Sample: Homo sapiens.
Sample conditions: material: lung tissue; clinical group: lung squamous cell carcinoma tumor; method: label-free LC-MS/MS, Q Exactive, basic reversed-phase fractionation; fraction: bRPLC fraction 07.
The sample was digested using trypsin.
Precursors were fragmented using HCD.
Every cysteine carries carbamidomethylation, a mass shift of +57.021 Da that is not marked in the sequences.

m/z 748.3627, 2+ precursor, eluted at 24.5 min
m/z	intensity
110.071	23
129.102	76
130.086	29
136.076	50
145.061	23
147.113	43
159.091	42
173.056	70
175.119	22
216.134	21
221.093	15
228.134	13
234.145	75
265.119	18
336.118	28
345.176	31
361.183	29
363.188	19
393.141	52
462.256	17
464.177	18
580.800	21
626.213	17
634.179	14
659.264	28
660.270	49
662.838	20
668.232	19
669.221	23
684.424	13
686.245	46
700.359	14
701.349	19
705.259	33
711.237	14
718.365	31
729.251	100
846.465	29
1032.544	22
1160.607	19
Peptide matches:
1. (+43.01)-EYGAWKQQVESK | very strong
Modified residues: carbamylation on the N-terminus; Monoisotopic mass: 1494.7103 Da; Precursor error: +0.4 ppm; Bond coverage: 9 of 11
Peak labels: 129.102 = y1-18, 130.086 = y1-17, 136.076 = Y immonium, 145.061 = a1, 147.113 = y1, 159.091 = W immonium, 173.056 = b1, 216.134 = y2-18, 221.093 = internal-YG, 228.134 = internal-QV, 234.145 = y2, 336.118 = b2, 345.176 = y3-18, 363.188 = y3, 393.141 = b3, 462.256 = y4, 464.177 = b4, 700.359 = y6-18, 701.349 = y6-17, 846.465 = y7, 1032.544 = y8, 1160.607 = y10